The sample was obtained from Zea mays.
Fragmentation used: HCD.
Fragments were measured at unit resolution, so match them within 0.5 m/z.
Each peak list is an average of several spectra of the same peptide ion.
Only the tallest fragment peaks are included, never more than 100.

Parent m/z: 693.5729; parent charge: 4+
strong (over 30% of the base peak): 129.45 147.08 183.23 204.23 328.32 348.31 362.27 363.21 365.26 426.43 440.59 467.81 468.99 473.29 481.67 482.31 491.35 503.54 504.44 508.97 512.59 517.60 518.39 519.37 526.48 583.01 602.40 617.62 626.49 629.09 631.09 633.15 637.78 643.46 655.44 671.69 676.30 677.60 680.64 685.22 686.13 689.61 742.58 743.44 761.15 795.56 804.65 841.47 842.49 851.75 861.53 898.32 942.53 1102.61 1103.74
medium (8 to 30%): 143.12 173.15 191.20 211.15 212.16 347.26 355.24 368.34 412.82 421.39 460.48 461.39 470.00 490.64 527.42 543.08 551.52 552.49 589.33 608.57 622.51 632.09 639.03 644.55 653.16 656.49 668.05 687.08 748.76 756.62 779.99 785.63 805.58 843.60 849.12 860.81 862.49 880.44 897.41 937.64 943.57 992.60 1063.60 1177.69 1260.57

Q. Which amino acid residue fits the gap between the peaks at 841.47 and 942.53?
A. The gap is 101.06, which matches threonine (T), residue mass 101.05.

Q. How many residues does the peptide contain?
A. Length: 26 residues.

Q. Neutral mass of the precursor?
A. It is 2770.262 Da, since (m/z − 1.00728) × 4 gives that value.

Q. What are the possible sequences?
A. LNHFMVHTALSMEGTC(+57.02)TGEHGVGTGK
Reliability: firm

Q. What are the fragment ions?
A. 147.08 (y_1), 183.23 (b_3++), 204.23 (y_2), 211.15 (b_2-NH3), 347.26 (b_3-H2O), 362.27 (y_4), 365.26 (b_3), 461.39 (y_5), 518.39 (y_6), 519.37 (y_6 M+1), 526.48 (b_9++), 583.01 (b_10++), 626.49 (b_11++), 631.09 (y_13++), 643.46 (b_5), 644.55 (b_5 M+1), 655.44 (y_7), 656.49 (y_7 M+1), 756.62 (b_13++), 761.15 (y_15++), 804.65 (y_16++), 841.47 (y_9), 842.49 (y_9 M+1), 849.12 (y_24+++), 942.53 (y_10), 943.57 (y_10 M+1), 1102.61 (y_11), 1103.74 (y_11 M+1), 1260.57 (y_13)

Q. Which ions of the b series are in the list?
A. b3, b5, b9, b10, b11 and b13.

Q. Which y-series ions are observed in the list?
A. y1, y2, y4, y5, y6, y7, y9, y10, y11, y13, y15, y16 and y24.

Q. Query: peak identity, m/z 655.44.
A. m/z 655.44 = y_7; the last 7 residues (HGVGTGK), charge 1+.